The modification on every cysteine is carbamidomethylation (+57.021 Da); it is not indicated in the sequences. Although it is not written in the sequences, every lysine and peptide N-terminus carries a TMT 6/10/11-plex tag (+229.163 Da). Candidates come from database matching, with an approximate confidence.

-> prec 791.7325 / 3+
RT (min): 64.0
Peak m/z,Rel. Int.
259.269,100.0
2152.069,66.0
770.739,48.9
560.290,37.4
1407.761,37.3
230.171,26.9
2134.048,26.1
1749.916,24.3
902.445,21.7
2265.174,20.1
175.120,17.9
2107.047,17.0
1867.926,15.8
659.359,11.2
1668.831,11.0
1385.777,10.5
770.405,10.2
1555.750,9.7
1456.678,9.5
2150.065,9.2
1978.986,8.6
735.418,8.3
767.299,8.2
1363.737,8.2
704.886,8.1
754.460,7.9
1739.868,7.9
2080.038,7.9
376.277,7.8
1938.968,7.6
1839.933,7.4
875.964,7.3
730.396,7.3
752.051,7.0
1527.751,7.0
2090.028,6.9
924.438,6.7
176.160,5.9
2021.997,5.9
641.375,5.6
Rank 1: TNDVAGDGTTTATVLAQAM(ox)IR and a sodium ion in place of a proton (+21.982 Da), position not fixed by the fragments (prob. 90%)
Measured neutral mass: 2372.176 Da
Annotation: 175.12 [y1], 560.29 [b3], 659.36 [b4], 730.40 [b5], 1456.68 [b13], 1555.75 [b14], 1668.83 [b15], 1739.87 [b16], 1867.93 [b17], 1938.97 [b18], 641.38 [y6-CH4SO], 754.46 [y7-CH4SO], 1385.78 [y14-CH4SO], 1749.92 [y18-CH4SO], 1978.99 [y20-CH4SO], 2022.00 [b19-CH4SO], 1527.75 [a14], 1839.93 [a17], 770.41 [parent-CH4SO+++], 230.17 [cleaved tag]

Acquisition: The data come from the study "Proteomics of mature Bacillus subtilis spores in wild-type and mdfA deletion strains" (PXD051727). Source organism: Bacillus subtilis PY79. Sample conditions: strain: PY79; material: mature spores; extract: high pH reversed-phase peptide fraction; fraction: 3. Proteolysis: trypsin. Instrument: Orbitrap Fusion.